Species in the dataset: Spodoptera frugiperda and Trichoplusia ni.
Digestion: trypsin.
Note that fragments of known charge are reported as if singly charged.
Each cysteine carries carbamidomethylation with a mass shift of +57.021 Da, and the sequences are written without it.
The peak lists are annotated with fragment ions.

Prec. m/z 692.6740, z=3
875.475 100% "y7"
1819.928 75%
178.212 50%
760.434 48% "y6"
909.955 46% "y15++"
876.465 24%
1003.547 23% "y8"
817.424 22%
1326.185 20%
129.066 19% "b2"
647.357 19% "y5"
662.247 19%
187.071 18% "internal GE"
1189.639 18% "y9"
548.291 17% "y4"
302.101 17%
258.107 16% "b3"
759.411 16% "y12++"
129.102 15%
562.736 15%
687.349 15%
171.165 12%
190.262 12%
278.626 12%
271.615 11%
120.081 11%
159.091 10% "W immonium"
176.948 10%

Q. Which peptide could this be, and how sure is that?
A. AGEGEDLSQWKN(deam)LVMLER
Posterior probability: 99%
Competing matches: -

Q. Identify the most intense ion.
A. That peak, m/z 875.475, is y7: the last 7 residues (NLVMLER), charge 1+.

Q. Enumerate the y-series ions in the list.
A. y4, y5, y6, y7, y8, y9, y12 and y15.